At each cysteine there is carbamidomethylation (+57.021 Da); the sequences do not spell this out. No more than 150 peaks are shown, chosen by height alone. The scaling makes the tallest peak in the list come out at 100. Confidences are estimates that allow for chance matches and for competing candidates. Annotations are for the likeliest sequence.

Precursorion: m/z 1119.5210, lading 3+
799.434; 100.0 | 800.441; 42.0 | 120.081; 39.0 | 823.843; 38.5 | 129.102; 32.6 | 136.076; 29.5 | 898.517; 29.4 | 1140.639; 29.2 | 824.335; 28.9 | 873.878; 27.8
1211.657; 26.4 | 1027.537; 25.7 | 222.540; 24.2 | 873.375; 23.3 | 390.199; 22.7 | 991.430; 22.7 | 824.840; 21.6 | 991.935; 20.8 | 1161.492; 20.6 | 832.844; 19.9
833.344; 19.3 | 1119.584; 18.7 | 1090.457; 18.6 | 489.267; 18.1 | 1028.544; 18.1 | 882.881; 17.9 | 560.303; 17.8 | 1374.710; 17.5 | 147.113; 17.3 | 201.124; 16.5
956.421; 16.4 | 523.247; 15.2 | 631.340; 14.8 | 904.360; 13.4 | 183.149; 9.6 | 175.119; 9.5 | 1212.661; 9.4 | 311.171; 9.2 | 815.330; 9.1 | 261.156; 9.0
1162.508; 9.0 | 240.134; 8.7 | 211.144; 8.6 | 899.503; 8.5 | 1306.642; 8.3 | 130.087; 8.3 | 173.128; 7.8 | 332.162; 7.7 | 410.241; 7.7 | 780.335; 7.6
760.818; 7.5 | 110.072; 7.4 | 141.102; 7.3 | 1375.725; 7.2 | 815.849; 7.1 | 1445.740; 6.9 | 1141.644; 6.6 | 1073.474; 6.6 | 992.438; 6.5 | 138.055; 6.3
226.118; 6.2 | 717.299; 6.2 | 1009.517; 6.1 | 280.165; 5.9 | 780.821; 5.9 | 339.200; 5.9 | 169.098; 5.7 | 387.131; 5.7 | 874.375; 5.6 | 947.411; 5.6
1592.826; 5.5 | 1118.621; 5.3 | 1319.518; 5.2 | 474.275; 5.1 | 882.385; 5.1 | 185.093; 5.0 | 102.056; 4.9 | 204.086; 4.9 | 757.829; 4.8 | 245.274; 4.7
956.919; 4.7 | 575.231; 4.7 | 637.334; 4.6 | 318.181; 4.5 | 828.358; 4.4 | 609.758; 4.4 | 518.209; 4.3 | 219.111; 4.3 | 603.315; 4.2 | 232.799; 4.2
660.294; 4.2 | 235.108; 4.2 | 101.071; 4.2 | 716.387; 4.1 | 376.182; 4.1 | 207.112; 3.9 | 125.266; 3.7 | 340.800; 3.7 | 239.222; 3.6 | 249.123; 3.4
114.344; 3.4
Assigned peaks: y1 (147.113); y4 (390.199); y5 (489.267); y6 (560.303); y7 (631.340); y9 (799.434); y10 (898.517); y11 (1027.537); y12 (1140.639); y13 (1211.657); y14 (1374.710); y15 (1445.740); y16 (1592.826); b5 (518.209); b6 (575.231); b9 (904.360); b10 (1090.457); b11 (1161.492); b12²⁺ (609.758); b13²⁺ (660.294); b14²⁺ (717.299); b15²⁺ (760.818); b17²⁺ (832.844); b18²⁺ (882.385); b20²⁺ (991.430); y1-H2O (129.102); y1-NH3 (130.087); y11-H2O (1009.517); b16-H2O²⁺ (780.335); b16-NH3²⁺ (780.821); b17-H2O²⁺ (823.843); b18-H2O²⁺ (873.375); b18-NH3²⁺ (873.878); b19-NH3²⁺ (947.411); internal-PA-CO (141.102); internal-PA (169.098); internal-AY-CO (207.112); internal-FA (219.111); internal-AY (235.108); internal-PAA (240.134); internal-PAAA (311.171); internal-VFA (318.181); internal-VPAA (339.200); internal-PAAAV (410.241); imm. E (102.056); imm. H (110.072); imm. F (120.081); imm. Y (136.076); y9 isotope (800.441); b17²⁺ isotope (833.344); b18-NH3²⁺ isotope (874.375); b18²⁺ isotope (882.881); b20²⁺ isotope (991.935); b20²⁺ 2nd isotope (992.438); y11 isotope (1028.544); y12 isotope (1141.644); y13 isotope (1212.661); y14 isotope (1375.725)
Top candidate: DGAHHGPTMWAGTNSGSVFAYALEVPAAAVGGEK picked at isotope +1 [very likely, 85%]
Mods: none | Calculated monoisotopic mass: 3354.5728 Da | Cleavages seen: 23 of 33 | Taxon: Homo sapiens | Residues whose order the peaks leave open: D1-H5, P7-M9, G16-S17, P26-A27, G31-E33

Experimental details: Material from Homo sapiens was analysed. Conditions of this sample: material: kidney tissue; method: LC-MS/MS, Q Exactive HF. The digest was prepared with trypsin. Dissociation method: HCD.